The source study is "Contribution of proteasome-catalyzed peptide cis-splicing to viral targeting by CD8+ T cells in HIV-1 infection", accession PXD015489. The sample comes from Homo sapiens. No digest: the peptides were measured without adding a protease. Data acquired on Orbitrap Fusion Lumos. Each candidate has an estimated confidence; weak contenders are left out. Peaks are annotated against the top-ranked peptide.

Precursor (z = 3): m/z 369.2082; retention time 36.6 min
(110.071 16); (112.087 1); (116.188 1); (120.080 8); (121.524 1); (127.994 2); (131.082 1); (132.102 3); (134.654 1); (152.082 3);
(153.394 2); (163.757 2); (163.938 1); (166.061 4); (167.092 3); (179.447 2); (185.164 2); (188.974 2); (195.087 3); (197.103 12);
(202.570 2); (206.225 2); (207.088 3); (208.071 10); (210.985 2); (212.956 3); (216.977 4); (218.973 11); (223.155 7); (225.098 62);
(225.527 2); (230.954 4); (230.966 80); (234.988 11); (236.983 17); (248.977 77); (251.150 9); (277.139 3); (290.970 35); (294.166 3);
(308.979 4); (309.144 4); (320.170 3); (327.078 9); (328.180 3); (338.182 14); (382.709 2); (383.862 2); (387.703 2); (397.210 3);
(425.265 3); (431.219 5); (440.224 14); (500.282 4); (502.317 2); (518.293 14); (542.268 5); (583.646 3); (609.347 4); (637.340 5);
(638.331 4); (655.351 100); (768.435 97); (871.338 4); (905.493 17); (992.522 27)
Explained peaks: 110.071 is imm H; 112.087 is imm R-NH3; 132.102 is y1+; 320.170 is b3-H2O+; 328.180 is y5++; 338.182 is b3+; 500.282 is y4-H2O+; 518.293 is y4+; 637.340 is y5-H2O+; 638.331 is y5-NH3+; 655.351 is y5+; 768.435 is y6+; 905.493 is y7+; 992.522 is y8+
Peptide call: ISHLHRTEL [99%]
Modifications: none; Molecular formula: C48H80N16O14; Mass error: -1.1 ppm; Share of listed intensity explained: 40%; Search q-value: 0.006; From protein: Scaffold attachment factor B2 (SAFB2, Q14151); Protein positions: 465-473; Precursor neutral mass: 1104.603 Da; Residues the ladder does not order: R6-E8